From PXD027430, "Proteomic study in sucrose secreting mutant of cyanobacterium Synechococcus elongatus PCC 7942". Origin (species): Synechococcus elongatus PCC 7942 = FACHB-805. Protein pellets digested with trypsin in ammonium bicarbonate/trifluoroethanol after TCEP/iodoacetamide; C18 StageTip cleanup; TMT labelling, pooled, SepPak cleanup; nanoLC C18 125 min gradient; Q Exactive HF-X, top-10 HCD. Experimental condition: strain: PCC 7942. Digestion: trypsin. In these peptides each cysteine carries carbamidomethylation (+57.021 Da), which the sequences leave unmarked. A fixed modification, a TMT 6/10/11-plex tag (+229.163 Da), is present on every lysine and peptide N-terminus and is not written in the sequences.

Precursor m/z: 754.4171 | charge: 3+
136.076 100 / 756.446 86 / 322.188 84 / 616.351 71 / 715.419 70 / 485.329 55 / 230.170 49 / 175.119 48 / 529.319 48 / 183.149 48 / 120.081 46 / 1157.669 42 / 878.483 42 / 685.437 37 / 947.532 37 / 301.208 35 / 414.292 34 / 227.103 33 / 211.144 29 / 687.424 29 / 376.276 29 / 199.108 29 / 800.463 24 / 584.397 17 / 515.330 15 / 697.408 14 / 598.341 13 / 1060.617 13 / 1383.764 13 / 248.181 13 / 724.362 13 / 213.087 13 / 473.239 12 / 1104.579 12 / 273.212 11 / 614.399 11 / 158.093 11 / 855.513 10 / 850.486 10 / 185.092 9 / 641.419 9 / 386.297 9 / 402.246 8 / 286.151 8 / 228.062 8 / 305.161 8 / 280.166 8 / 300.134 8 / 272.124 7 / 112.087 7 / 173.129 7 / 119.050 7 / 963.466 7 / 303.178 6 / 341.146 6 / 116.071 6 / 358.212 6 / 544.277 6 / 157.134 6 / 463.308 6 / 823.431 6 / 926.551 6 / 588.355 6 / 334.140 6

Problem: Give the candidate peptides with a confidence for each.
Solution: AIDSVYPEPLFDAVLVQR
Probability: 99%
Lower-ranked matches: n/a

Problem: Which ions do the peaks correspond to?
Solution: 112.087 -> imm(R-NH3); 120.081 -> imm(F); 136.076 -> imm(Y); 158.093 -> y1-NH3; 175.119 -> y1; 183.149 -> internal-PL-CO; 199.108 -> internal-PE-CO; 211.144 -> internal-PL; 227.103 -> internal-PE; 230.170 -> whole tag; 273.212 -> a1; 286.151 -> y2-NH3; 301.208 -> b1; 303.178 -> y2; 334.140 -> internal-FDA; 358.212 -> internal-PLF; 386.297 -> a2; 402.246 -> y3; 414.292 -> b2; 473.239 -> internal-PLFD; 515.330 -> y4; 529.319 -> b3; 544.277 -> internal-PLFDA; 588.355 -> a4; 598.341 -> b4-H2O; 614.399 -> y5; 616.351 -> b4; 685.437 -> y6; 687.424 -> a5; 697.408 -> b5-H2O; 715.419 -> b5; 800.463 -> y7; 850.486 -> a6; 878.483 -> b6; 947.532 -> y8; 1060.617 -> y9; 1104.579 -> b8; 1157.669 -> y10; 1383.764 -> y12

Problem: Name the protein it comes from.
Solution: Putative gluconeogenesis factor (Synpcc7942_0386, Q31RA1), residues 384 to 401.

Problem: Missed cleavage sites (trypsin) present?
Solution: No.

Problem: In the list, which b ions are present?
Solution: b1, b2, b3, b4, b5, b6 and b8.